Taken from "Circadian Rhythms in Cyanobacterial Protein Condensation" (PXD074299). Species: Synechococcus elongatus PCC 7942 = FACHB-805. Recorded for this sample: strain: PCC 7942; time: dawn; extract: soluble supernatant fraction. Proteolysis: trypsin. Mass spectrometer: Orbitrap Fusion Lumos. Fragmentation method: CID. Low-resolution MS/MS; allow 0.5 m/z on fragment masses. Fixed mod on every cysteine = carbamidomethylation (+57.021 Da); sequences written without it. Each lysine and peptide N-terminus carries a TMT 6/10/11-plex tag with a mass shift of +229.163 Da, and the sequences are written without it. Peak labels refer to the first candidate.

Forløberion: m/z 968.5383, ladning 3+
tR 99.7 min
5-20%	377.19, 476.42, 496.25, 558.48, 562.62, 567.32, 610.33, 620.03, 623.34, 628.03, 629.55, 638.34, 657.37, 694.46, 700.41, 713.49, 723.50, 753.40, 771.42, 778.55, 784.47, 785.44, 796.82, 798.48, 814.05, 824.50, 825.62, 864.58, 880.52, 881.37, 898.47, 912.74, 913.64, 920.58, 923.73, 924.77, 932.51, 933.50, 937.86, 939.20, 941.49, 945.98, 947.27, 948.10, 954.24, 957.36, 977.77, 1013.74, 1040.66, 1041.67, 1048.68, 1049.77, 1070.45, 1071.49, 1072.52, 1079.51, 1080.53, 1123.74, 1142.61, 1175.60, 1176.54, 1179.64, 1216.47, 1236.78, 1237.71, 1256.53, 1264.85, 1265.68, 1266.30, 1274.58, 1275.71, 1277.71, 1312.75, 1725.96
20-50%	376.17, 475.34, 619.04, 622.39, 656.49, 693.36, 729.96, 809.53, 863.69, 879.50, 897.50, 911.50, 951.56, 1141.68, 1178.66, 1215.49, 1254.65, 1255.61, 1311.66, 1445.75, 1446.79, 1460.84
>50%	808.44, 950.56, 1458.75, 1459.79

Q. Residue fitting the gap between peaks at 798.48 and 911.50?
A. The step is 113.02; leucine or isoleucine (L/I) has residue mass 113.08 and matches it.

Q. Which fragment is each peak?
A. 376.17 is y1; 475.34 is y2; 622.39 is y3; 693.36 is y4; 808.44 is y5; 879.50 is y6; 950.56 is y7; 1079.51 is y8; 1178.66 is y9; 1277.71 is y10; 1445.75 is y12; 723.50 is y12++; 796.82 is y13++; 825.62 is y14++; 610.33 is b4; 798.48 is b6; 911.50 is b7; 1040.66 is b8; 1254.65 is b10; 1311.66 is b11; 656.49 is b11++; 1458.75 is b12; 729.96 is b12++; 778.55 is b13++; 814.05 is b14++; 1725.96 is b15; 863.69 is b15++; 977.77 is b17++; 1048.68 is b19++; 1264.85 is b23++; 1123.74 is b9-H2O; 1236.78 is b10-H2O; 932.51 is y16++ or y7-H2O; 1141.68 is b9 or b21++; 377.19 is y1 isotope; 476.42 is y2 isotope; 623.34 is y3 isotope; 694.46 is y4 isotope; 809.53 is y5 isotope; 880.52 is y6 isotope; 951.56 is y7 isotope; 1041.67 is b8 isotope; 1080.53 is y8 isotope; 1179.64 is y9 isotope; 1255.61 is b10 isotope; 1312.75 is b11 isotope; 1446.79 is y12 isotope; 1459.79 is b12 isotope

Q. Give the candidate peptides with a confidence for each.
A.
1) PIAVGMIETLGFPAVVEAADAM[Oxidation]VK - 98%

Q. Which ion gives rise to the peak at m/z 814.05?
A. m/z: 814.05 | Ion: b14++ | Description: the first 14 residues (PIAVGMIETLGFPA), charge 2+

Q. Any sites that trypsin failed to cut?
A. It has none.